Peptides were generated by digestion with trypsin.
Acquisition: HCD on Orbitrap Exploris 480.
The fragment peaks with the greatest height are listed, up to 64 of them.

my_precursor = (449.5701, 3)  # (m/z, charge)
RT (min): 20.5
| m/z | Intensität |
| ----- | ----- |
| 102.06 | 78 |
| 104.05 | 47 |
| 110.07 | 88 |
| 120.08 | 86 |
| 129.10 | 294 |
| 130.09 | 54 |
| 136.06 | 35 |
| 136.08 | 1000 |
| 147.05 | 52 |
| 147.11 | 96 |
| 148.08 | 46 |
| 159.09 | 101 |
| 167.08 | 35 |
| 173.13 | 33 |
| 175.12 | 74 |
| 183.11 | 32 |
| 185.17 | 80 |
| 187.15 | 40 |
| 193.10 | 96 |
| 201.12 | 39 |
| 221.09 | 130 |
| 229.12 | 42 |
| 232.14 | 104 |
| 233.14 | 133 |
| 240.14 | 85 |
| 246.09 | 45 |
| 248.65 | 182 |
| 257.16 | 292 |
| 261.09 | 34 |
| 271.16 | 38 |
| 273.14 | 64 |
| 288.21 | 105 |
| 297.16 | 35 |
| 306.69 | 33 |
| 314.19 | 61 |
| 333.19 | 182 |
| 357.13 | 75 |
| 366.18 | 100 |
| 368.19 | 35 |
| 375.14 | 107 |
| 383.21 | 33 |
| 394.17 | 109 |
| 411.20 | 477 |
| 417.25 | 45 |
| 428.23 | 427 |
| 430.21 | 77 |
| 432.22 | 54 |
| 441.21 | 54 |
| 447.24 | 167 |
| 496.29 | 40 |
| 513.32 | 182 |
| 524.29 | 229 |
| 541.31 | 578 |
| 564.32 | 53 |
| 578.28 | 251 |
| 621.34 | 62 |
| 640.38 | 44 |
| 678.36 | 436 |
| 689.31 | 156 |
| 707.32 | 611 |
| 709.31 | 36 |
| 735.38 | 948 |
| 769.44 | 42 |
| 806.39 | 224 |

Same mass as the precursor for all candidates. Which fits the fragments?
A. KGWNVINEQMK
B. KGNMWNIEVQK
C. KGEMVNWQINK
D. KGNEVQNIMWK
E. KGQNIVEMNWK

The answer is E. The b and y ion matches total 1 for A, 1 for B, 1 for C, 2 for D and 11 for E.

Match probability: 98%
Fragment ions: 102.06 (imm. E); 104.05 (imm. M); 129.10 (y1-H2O+); 130.09 (y1-NH3+); 147.11 (y1+); 159.09 (imm. W); 201.12 (int(VE-CO)); 229.12 (int(VE)); 246.09 (int(MN)); 261.09 (int(EM)); 271.16 (b5++); 297.16 (b3-NH3+); 314.19 (b3+); 333.19 (y2+); 357.13 (int(EMN-H2O)); 375.14 (int(EMN)); 411.20 (b4-NH3+); 428.23 (b4+); 430.21 (y3-NH3+); 447.24 (y3+); 513.32 (a5+); 524.29 (b5-NH3+); 541.31 (b5+); 578.28 (y4+); 640.38 (b6+); 689.31 (y5-H2O+); 707.32 (y5+); 806.39 (y6+)
Probable co-eluting peptide: YGGGFEIR (2+, m/z 449.73): 175.12 (y1+); 221.09 (b2+); 288.21 (y2+); 417.25 (y3+); 564.32 (y4+); 621.34 (y5+); 678.36 (y6+); 735.38 (y7+)